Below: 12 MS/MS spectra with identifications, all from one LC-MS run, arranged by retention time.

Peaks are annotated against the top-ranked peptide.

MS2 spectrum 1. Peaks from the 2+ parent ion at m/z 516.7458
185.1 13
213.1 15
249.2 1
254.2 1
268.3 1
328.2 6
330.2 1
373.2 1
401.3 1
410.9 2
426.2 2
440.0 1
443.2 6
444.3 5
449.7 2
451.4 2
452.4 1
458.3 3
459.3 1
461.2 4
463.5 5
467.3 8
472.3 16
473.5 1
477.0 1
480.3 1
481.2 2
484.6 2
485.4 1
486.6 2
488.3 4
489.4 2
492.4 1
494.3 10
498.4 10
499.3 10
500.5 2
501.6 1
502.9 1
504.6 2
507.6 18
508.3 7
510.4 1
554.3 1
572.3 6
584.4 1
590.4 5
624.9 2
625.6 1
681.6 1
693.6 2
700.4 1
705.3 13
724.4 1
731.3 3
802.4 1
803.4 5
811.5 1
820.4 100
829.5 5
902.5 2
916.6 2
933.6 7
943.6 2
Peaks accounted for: [(461.2, "y4"), (590.4, "y5 +E"), (705.3, "y6 +D"), (820.4, "y7 +D"), (933.6, "y8 +L"), (467.3, "y8++"), (213.1, "b2 +VL"), (328.2, "b3 +D"), (829.5, "b7"), (472.3, "b8++ +N"), (803.4, "y7-NH3"), (185.1, "a2"), (507.6, "precursor-H2O++")]
Potential peptides: {"VLDDEKENA": "99%"}
Error: -0.1 ppm | Share of listed intensity explained: 62% | Precursor neutral mass: 1031.477 Da

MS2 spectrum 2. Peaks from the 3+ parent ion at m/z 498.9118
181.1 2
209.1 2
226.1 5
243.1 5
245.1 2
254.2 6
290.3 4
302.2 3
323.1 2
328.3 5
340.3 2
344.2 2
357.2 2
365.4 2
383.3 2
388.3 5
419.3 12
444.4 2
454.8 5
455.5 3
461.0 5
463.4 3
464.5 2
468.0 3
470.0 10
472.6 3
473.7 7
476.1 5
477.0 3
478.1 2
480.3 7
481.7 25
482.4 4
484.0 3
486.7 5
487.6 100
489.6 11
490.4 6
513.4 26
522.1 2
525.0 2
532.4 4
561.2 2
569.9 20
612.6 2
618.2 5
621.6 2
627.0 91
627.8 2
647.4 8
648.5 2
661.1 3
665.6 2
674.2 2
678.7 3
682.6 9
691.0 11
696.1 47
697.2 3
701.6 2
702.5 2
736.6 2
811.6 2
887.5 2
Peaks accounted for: [(290.3, "y2 +DR"), (419.3, "y3 +E"), (532.4, "y4 +L"), (647.4, "y5 +D"), (388.3, "y6++ +K"), (470.0, "y7++ +Y"), (513.4, "y8++ +S"), (569.9, "y9++ +I"), (627.0, "y10++ +N"), (691.0, "y11++ +Q"), (243.1, "b2 +NQ"), (482.4, "b8++"), (648.5, "y5 13C")]
Potential peptides: {"NQNISYKDLEDR": "99%"}
Error: +1.7 ppm | Share of listed intensity explained: 38% | Taxon: Staphylococcus aureus | Precursor neutral mass: 1493.714 Da

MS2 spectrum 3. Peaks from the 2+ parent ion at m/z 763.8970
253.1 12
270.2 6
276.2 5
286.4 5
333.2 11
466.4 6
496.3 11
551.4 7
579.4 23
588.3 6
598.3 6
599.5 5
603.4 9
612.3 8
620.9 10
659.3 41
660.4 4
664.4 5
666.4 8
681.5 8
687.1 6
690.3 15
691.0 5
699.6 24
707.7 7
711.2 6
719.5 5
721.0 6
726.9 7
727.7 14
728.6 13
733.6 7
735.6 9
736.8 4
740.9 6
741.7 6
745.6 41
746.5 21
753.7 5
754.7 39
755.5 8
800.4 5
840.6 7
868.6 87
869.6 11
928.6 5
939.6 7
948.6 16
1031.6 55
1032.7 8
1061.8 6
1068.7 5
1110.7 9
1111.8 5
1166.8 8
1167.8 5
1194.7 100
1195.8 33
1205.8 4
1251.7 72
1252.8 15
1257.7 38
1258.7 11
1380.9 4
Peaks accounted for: [(276.2, "y2 +KE"), (333.2, "y3 +G"), (496.3, "y4 +Y"), (659.3, "y5 +Y"), (948.6, "y8 +SSD"), (1257.7, "y11 +PVI"), (707.7, "y12++ +R"), (270.2, "b2 +IR"), (466.4, "b4 +PV"), (579.4, "b5 +I"), (666.4, "b6 +S"), (753.7, "b7 +S"), (868.6, "b8 +D"), (1031.6, "b9 +Y"), (1194.7, "b10 +Y"), (1251.7, "b11 +G"), (253.1, "b2-NH3"), (735.6, "b7-H2O"), (551.4, "a5"), (840.6, "a8"), (754.7, "precursor-H2O++"), (660.4, "y5 13C"), (736.8, "b7-H2O 13C"), (869.6, "b8 13C"), (1032.7, "b9 13C"), (1195.8, "b10 13C"), (1252.8, "b11 13C"), (1258.7, "y11 13C")]
Potential peptides: {"IRPVISSDYYGKE": "99%"}
Error: +1.2 ppm | Share of listed intensity explained: 67% | Taxon: Staphylococcus aureus | Precursor neutral mass: 1525.779 Da

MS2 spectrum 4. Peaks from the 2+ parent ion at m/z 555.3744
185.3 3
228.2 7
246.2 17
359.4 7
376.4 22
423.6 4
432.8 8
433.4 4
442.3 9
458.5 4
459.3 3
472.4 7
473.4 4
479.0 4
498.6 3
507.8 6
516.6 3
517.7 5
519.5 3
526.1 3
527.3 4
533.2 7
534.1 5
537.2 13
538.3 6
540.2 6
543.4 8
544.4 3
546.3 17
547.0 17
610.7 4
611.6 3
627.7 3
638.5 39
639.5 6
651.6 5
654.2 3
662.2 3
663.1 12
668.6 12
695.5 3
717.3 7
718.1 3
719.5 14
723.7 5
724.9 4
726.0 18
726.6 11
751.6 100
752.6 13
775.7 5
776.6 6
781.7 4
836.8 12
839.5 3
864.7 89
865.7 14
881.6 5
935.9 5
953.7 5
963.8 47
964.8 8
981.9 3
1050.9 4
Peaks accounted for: [(246.2, "y2 +VK"), (359.4, "y3 +I"), (472.4, "y4 +L"), (668.6, "y6 +PV"), (781.7, "y7 +I"), (953.7, "y9 +AT"), (228.2, "b2 +RA"), (442.3, "b4 +TI"), (638.5, "b6 +PV"), (751.6, "b7 +L"), (376.4, "b7++"), (864.7, "b8 +I"), (963.8, "b9 +V"), (651.6, "y6-NH3"), (546.3, "precursor-H2O++"), (639.5, "b6 13C"), (752.6, "b7 13C"), (865.7, "b8 13C"), (964.8, "b9 13C")]
Potential peptides: {"RATIPVLIVK": "99%"}
Error: +0.9 ppm | Share of listed intensity explained: 62% | Taxon: Staphylococcus aureus | Precursor neutral mass: 1108.734 Da

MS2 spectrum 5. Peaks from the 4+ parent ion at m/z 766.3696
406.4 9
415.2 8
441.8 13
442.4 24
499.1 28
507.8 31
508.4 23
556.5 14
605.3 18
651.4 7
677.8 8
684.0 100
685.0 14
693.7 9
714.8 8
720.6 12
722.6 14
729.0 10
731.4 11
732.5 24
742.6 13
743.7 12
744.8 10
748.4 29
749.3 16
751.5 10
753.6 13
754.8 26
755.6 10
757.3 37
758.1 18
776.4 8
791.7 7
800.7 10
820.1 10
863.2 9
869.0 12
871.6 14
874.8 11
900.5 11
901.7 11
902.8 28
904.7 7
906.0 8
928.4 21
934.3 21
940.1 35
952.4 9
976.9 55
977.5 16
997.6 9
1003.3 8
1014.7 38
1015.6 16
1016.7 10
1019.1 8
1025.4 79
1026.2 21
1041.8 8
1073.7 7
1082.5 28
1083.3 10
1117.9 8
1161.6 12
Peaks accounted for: [(776.4, "y8"), (904.7, "y9 +Q"), (1041.8, "y10 +H"), (732.5, "y14++"), (871.6, "y16++ +YD"), (928.4, "y17++ +L"), (976.9, "y18++ +P"), (651.4, "y18+++"), (1025.4, "y19++ +P"), (684.0, "y19+++"), (1082.5, "y20++ +N"), (1117.9, "y21++ +A"), (874.8, "y24+++ +YHS"), (442.4, "b4"), (742.6, "b6 +YH"), (900.5, "b8 +SA"), (1014.7, "b9 +N"), (507.8, "b9++"), (556.5, "b10++ +P"), (800.7, "b14++"), (940.1, "b26+++"), (997.6, "b9-NH3"), (791.7, "b14-H2O++"), (605.3, "b5 or b11++"), (1015.6, "b9 13C")]
Potential peptides: {"RGVEYHSANPPLYDSSTFHQTSLGGDVK": "99%"}
Error: -1.2 ppm | Share of listed intensity explained: 52% | Taxon: Staphylococcus aureus | Precursor neutral mass: 3061.449 Da

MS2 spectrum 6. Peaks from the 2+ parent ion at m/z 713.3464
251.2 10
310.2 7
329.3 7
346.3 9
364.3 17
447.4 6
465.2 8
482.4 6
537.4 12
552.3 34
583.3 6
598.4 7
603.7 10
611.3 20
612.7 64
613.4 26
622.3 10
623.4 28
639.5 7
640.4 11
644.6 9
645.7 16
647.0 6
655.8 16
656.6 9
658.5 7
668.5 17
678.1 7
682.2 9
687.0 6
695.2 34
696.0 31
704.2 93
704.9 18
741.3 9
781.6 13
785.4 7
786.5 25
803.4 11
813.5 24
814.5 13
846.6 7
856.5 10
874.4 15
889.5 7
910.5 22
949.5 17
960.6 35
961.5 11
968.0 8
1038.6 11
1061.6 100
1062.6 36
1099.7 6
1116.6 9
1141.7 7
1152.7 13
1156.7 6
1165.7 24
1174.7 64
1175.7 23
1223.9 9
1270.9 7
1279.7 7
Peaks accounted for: [(310.2, "y2 +YK"), (537.4, "y4 +QV"), (668.5, "y5 +M"), (781.6, "y6 +L"), (910.5, "y7 +E"), (1038.6, "y8 +Q"), (1152.7, "y9 +N"), (1223.9, "y10 +A"), (612.7, "y10++"), (889.5, "b8"), (1116.6, "b10 +QV"), (1279.7, "b11 +Y"), (741.3, "b7-NH3"), (1099.7, "b10-NH3"), (704.2, "precursor-H2O++")]
Potential peptides: {"MAANQELMQVYK": "99%"}
Error: -0.7 ppm | Share of listed intensity explained: 26% | Taxon: Staphylococcus aureus | Precursor neutral mass: 1424.678 Da

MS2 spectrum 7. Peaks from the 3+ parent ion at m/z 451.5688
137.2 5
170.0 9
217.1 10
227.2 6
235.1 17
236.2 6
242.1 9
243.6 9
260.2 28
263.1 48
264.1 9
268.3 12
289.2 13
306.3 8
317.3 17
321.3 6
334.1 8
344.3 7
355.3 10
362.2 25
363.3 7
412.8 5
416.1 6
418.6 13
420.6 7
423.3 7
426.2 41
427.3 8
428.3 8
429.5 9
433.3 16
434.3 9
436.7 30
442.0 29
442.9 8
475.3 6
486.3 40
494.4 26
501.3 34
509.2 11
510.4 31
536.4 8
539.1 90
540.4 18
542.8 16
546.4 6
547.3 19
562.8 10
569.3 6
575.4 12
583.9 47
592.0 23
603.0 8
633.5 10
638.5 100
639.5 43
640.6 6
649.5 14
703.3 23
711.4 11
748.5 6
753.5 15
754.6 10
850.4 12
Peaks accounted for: [(260.2, "y2 +IK"), (486.3, "y4 +PE"), (633.5, "y5 +F"), (317.3, "y5++"), (510.4, "y8++ +EEK"), (583.9, "y9++ +F"), (334.1, "b2 +WF"), (547.3, "b8++"), (242.1, "y2-H2O")]
Potential peptides: {"WFEEKFPEIK": "99%"}
Error: +2.5 ppm | Share of listed intensity explained: 19% | Taxon: Staphylococcus aureus | Precursor neutral mass: 1351.685 Da

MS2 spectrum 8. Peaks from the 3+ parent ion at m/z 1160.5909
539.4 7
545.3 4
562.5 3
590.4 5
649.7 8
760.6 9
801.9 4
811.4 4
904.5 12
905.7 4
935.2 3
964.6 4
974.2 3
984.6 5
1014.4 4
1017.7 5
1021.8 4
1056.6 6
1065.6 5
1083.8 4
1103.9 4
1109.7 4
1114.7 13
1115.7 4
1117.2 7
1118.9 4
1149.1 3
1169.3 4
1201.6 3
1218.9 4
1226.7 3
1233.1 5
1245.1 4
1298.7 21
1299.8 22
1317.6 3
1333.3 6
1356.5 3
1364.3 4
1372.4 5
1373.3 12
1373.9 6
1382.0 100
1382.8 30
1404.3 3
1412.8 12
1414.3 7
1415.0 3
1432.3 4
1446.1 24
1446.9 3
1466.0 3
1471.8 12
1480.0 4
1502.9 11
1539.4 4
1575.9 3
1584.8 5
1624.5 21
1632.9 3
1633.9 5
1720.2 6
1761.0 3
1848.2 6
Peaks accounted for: [(539.4, "y5"), (904.5, "y8 +LHD"), (1114.7, "y10 +PI"), (1201.6, "y11 +S"), (1298.7, "y12 +P"), (1412.8, "y13 +N"), (1575.9, "y14 +Y"), (1632.9, "y15 +G"), (1761.0, "y16 +Q"), (974.2, "y18++ +SV"), (1169.3, "y22++"), (1333.3, "y26++"), (1382.0, "y27++ +P"), (1446.1, "y28++ +K"), (590.4, "b5"), (1446.9, "b14"), (1109.7, "y21-H2O++"), (562.5, "a5"), (649.7, "y18+++ or y12++"), (905.7, "y8 13C"), (1115.7, "y10 13C")]
Potential peptides: {"ALEYLKPGASITTTSSVQGYNPSPILHDYAASK": "99%"}
Error: -3.2 ppm | Share of listed intensity explained: 47% | Taxon: Staphylococcus aureus | Precursor neutral mass: 3478.751 Da

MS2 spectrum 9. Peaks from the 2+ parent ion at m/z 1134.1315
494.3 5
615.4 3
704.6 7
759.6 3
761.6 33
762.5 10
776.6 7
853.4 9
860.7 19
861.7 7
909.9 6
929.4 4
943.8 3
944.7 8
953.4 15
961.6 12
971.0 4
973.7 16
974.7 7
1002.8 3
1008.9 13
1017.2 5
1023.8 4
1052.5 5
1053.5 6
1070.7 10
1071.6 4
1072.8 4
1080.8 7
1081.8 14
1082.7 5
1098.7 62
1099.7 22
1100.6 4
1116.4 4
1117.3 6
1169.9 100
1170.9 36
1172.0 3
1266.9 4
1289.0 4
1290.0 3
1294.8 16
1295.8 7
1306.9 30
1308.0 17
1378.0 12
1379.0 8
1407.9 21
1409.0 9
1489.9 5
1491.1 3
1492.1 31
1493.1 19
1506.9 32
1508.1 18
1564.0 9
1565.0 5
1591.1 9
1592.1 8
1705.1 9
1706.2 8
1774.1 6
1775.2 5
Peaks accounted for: [(494.3, "y4"), (704.6, "y6 +PI"), (761.6, "y7 +G"), (860.7, "y8 +V"), (973.7, "y9 +I"), (1169.9, "y11 +PV"), (1306.9, "y12 +H"), (1378.0, "y13 +A"), (1492.1, "y14 +N"), (1591.1, "y15 +V"), (1705.1, "y16 +N"), (853.4, "y16++"), (909.9, "y17++ +L"), (953.4, "y18++ +S"), (1017.2, "y19++ +Q"), (776.6, "b7"), (961.6, "b9 +NA"), (1098.7, "b10 +H"), (1294.8, "b12 +PV"), (1407.9, "b13 +I"), (1506.9, "b14 +V"), (1564.0, "b15 +G"), (1774.1, "b17 +PI"), (1289.0, "y12-H2O"), (759.6, "b7-NH3"), (1081.8, "b10-NH3"), (1489.9, "b14-NH3"), (1070.7, "a10"), (762.5, "y7 13C"), (861.7, "y8 13C"), (974.7, "y9 13C"), (1082.7, "b10-NH3 13C"), (1099.7, "b10 13C"), (1170.9, "y11 13C"), (1290.0, "y12-H2O 13C"), (1295.8, "b12 13C"), (1308.0, "y12 13C"), (1379.0, "y13 13C"), (1409.0, "b13 13C"), (1491.1, "b14-NH3 13C"), (1493.1, "y14 13C"), (1508.1, "b14 13C"), (1565.0, "b15 13C"), (1592.1, "y15 13C"), (1706.2, "y16 13C"), (1775.2, "b17 13C")]
Potential peptides: {"YAQSLNVNAHPVIVGPITFVK": "99%"}
Error: +0.5 ppm | Share of listed intensity explained: 89% | Taxon: Staphylococcus aureus | Precursor neutral mass: 2266.248 Da

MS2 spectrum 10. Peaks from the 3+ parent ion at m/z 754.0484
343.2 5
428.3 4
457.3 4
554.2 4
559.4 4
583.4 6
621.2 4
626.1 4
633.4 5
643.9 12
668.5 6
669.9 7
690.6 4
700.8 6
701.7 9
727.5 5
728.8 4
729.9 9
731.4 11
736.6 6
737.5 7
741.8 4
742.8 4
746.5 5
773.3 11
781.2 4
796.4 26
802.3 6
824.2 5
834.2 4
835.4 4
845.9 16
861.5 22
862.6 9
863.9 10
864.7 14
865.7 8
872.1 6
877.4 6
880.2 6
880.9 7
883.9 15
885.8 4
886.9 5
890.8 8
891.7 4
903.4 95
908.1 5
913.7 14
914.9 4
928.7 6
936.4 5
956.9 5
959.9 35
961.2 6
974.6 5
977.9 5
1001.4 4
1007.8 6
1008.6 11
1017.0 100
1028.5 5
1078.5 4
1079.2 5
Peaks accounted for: [(633.4, "y5"), (746.5, "y6 +L"), (861.5, "y7 +D"), (974.6, "y8 +I"), (729.9, "y12++"), (908.1, "y15++ +IKD"), (559.4, "b6"), (802.3, "b8 +KD"), (1028.5, "b10 +LL"), (643.9, "b12++ +EE"), (872.1, "b16++"), (862.6, "y7 13C")]
Potential peptides: {"MGAEGIKDLLEEIDLDEELK": "99%"}
Error: +1.8 ppm | Share of listed intensity explained: 14% | Precursor neutral mass: 2259.123 Da

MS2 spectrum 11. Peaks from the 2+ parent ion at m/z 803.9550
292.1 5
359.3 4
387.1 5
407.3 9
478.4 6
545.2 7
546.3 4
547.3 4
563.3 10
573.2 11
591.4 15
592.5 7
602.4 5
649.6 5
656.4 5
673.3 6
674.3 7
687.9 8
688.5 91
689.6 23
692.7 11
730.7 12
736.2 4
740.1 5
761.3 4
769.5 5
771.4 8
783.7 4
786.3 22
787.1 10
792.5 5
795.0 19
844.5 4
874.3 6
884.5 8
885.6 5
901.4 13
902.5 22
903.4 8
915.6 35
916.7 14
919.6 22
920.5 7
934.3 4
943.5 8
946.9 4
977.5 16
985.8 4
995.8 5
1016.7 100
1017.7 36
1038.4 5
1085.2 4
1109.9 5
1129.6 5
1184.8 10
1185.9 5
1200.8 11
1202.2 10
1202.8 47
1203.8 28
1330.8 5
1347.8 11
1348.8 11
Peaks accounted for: [(407.3, "y3 +FLK"), (478.4, "y4 +A"), (688.5, "y6 +PL"), (915.6, "y8 +NI"), (1016.7, "y9 +T"), (1202.8, "y10 +W"), (730.7, "y13++ +GSL"), (919.6, "b8"), (1129.6, "b10 +PL"), (1200.8, "b11 +A"), (1347.8, "b12 +F"), (1184.8, "y10-H2O"), (573.2, "b5-H2O"), (902.5, "b8-NH3"), (1330.8, "b12-NH3"), (563.3, "a5"), (591.4, "b5 or y5"), (795.0, "precursor-H2O++"), (689.6, "y6 13C"), (903.4, "b8-NH3 13C"), (916.7, "y8 13C"), (920.5, "b8 13C"), (1017.7, "y9 13C"), (1185.9, "y10-H2O 13C"), (1203.8, "y10 13C"), (1348.8, "b12 13C")]
Potential peptides: {"FGSLWTNIPLAFLK": "99%"}
Error: +2.2 ppm | Share of listed intensity explained: 69% | Taxon: Staphylococcus aureus | Precursor neutral mass: 1605.895 Da

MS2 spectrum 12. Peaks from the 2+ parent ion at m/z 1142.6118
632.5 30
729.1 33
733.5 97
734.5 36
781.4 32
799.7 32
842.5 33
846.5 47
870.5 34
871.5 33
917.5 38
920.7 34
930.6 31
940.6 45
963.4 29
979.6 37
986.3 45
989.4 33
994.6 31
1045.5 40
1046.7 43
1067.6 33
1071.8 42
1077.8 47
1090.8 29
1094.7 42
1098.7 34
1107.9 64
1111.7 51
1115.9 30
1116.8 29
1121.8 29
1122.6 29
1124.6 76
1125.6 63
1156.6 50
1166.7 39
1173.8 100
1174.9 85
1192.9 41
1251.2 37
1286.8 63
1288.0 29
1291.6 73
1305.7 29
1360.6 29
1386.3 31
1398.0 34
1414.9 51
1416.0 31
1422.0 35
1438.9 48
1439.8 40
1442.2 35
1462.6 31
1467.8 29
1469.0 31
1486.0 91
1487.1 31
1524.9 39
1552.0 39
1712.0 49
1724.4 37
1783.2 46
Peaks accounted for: [(632.5, "y5"), (733.5, "y6 +T"), (846.5, "y7 +I"), (917.5, "y8 +A"), (1173.8, "y10 +QQ"), (1286.8, "y11 +L"), (1414.9, "y12 +Q"), (1486.0, "y13 +A"), (870.5, "b9"), (1111.7, "b11 +QL"), (1438.9, "b14 +QQA"), (1552.0, "b15 +I"), (734.5, "y6 13C"), (1174.9, "y10 13C"), (1288.0, "y11 13C"), (1416.0, "y12 13C"), (1439.8, "b14 13C"), (1487.1, "y13 13C")]
Potential peptides: {"GVTVEEAIAQLQQAITEQLSR": "90%"}
Error: +0.9 ppm | Share of listed intensity explained: 35% | Taxon: Staphylococcus aureus | Precursor neutral mass: 2283.209 Da

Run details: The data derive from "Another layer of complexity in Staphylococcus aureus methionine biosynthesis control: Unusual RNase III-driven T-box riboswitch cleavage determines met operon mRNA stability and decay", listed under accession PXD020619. Organism(s): Staphylococcus aureus subsp. aureus str. Newman. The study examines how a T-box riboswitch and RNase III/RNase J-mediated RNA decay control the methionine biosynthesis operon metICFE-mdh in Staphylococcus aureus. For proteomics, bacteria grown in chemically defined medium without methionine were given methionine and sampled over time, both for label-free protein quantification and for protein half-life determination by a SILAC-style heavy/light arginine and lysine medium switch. Protease used: trypsin. Peptides were fragmented with CID. MS2 resolution: low (0.5 m/z tolerance).